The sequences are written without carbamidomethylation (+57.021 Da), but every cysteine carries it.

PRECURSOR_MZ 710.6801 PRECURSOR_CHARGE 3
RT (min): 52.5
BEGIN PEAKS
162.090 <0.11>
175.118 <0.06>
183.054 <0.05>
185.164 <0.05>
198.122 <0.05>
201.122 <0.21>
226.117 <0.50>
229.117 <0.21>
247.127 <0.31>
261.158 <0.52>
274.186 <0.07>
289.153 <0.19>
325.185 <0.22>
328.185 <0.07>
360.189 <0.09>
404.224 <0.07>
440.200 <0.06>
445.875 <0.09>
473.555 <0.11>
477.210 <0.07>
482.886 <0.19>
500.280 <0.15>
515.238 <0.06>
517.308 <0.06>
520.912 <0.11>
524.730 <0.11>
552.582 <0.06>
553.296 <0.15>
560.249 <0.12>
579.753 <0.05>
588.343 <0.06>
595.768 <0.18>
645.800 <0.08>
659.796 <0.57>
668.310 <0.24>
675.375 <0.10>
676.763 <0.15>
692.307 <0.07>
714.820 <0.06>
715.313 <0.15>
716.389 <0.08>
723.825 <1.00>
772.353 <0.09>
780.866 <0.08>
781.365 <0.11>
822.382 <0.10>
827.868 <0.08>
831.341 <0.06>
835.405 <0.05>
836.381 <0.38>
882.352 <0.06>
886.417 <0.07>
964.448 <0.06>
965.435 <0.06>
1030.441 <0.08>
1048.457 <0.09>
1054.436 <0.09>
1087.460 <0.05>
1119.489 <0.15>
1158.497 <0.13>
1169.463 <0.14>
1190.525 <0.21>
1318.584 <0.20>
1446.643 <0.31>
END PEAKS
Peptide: (+26)-VYAGNEHNHAAQQPQVLDI (high)
PTMs: an acetaldehyde adduct on the N-terminus | Mass error: -4.9 ppm | Share of listed intensity explained: 64% | Cleavages seen: 10 of 18 | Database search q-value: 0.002 | Neutral mass: 2129.018 Da | Residues the ladder does not order: V1-Y2, G4-H9, V16-L17, D18-I19
Annotated peaks: 723.83 (b13(2+)); 659.80 (b12(2+)); 261.16 (a2); 226.12 (QP internal); 836.38 (b15(2+)); 1446.64 (b13); 247.13 (y2); 325.19 (PQV internal); 1190.53 (b11); 229.12 (y2-18); 1318.58 (b12); 289.15 (b2); 595.77 (b11(2+)); 553.30 (PQVLD internal); 715.31 (b13-17(2+)); 1119.49 (b10); 560.25 (b10(2+)); 524.73 (b9(2+)); 772.35 (b14(2+)); 1048.46 (b9); 360.19 (b3); 827.87 (b15-17(2+)); 1030.44 (b9-18); 328.19 (VLD internal); 714.82 (b13-18(2+)); 198.12 (QP-28 internal)

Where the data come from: For digestion, trypsin was used. Instrument and fragmentation method: Orbitrap Fusion Lumos, HCD.